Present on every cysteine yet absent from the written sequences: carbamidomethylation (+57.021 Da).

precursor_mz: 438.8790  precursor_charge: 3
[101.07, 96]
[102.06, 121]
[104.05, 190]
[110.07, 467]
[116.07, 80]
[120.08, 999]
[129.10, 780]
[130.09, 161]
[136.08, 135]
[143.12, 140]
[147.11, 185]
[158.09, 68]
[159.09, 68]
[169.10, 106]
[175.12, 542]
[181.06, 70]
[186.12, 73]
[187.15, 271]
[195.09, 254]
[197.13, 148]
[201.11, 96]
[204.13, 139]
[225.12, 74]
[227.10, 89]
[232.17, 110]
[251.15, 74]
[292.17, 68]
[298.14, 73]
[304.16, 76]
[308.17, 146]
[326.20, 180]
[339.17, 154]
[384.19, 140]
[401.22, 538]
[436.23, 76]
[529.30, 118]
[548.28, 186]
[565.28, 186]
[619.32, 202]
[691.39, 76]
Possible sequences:
* GHLQEMAFPER, 0.99
Chemical formula: C57H87N17O17S | Explained intensity: 59% | Backbone bonds with an ion: 9 of 10 | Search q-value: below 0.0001 | Protein match: RNA binding protein (NCU02765, Q7SE29) | Organism: Neurospora crassa | Observed mass: 1313.615 Da
What each peak is: [(120.08, "imm. F"), (175.12, "y1"), (401.22, "y3"), (110.07, "imm. H"), (195.09, "b2"), (619.32, "y5"), (104.05, "imm. M"), (548.28, "y4"), (565.28, "b5"), (308.17, "b3"), (384.19, "y3-NH3"), (102.06, "imm. E"), (101.07, "imm. Q"), (201.11, "y3++"), (227.10, "internal PE"), (436.23, "b4"), (304.16, "y2"), (251.15, "internal HL"), (158.09, "y1-NH3")]

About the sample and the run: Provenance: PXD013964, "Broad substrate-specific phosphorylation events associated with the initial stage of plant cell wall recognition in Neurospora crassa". The sample is from Neurospora crassa. Digested with trypsin. The instrument was Q Exactive.